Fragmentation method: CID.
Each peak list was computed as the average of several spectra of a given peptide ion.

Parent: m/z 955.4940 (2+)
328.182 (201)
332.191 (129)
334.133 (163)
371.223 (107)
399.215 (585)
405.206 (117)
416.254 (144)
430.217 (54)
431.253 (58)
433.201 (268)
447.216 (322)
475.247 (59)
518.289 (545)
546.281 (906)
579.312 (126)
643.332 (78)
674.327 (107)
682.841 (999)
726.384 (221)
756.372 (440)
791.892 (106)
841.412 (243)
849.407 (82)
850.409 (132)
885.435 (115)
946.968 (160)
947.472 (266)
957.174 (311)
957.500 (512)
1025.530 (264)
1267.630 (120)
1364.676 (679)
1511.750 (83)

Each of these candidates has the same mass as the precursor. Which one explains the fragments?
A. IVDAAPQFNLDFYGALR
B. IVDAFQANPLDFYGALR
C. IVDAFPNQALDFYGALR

C
b and y ions with a match: 10 for A, 14 for B and 17 for C.

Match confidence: 99%
Labelled peaks: 328.182 (b3) | 334.133 (int(DAF)) | 371.223 (a4) | 399.215 (b4) | 405.206 (int(YGAL)) | 416.254 (y4) | 433.201 (int(VDAF)) | 447.216 (int(ALDF)) | 518.289 (a5) | 546.281 (b5) | 579.312 (y5) | 643.332 (b6) | 674.327 (y12-NH3++) | 682.841 (y12++) | 726.384 (y6) | 756.372 (y13++) | 791.892 (y14++) | 841.412 (y7) | 849.407 (y15++) | 885.435 (b8) | 946.968 (parent-NH3++) | 947.472 (parent-NH3++ isotope) | 1025.530 (y9) | 1267.630 (y11) | 1364.676 (y12) | 1511.750 (y13)